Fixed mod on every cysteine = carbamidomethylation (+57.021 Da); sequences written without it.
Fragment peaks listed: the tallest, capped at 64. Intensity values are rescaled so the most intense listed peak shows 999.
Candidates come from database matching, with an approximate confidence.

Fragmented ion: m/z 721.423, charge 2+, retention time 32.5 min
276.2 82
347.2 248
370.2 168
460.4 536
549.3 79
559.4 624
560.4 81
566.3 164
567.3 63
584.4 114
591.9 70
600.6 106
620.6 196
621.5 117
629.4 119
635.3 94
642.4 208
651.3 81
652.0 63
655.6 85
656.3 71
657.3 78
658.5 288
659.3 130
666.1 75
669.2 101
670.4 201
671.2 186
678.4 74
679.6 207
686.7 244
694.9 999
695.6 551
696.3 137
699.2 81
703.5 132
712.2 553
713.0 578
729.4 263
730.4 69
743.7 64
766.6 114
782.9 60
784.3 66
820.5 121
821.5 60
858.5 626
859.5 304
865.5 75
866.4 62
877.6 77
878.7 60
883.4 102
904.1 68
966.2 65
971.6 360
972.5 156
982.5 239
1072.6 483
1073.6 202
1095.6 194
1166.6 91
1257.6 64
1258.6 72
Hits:
1. LAGQTLEAVVIATR 0.99
Chemical formula: C63H112N18O20 | Matched intensity: 55% | Cleavages seen: 10 of 13 | Measured neutral mass: 1440.831 Da
Annotated peaks: 276.2 [y(2)]; 347.2 [y(3)]; 370.2 [b(4)]; 460.4 [y(4)]; 559.4 [y(5)]; 560.4 [y(5) M+1]; 566.3 [b(6)-H2O]; 584.4 [b(6)]; 591.9 [y(11)-H2O(2+)]; 629.4 [y(12)(2+)]; 658.5 [y(6)]; 659.3 [y(6) M+1]; 696.3 [b(7)-NH3]; 712.2 [p-H2O(2+)]; 729.4 [y(7)]; 730.4 [y(7) M+1]; 784.3 [b(8)]; 858.5 [y(8)]; 859.5 [y(8) M+1]; 865.5 [b(9)-H2O]; 883.4 [b(9)]; 971.6 [y(9)]; 972.5 [y(9) M+1]; 982.5 [b(10)]; 1072.6 [y(10)]; 1073.6 [y(10) M+1]; 1095.6 [b(11)]; 1166.6 [b(12)]; 1257.6 [y(12)]

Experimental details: The biological material was derived from Eubacterium limosum. Experimental condition: strain: ATCC 8486; genome: CP019962.1; material: cells; treatment: gamma-butyrobetaine as growth substrate; dose: 50 mM; medium: defined anaerobic low salt medium. Proteolysis was carried out with trypsin. What were the spectra measured on? Orbitrap Fusion. Expect fragment mass errors of up to 0.5 m/z.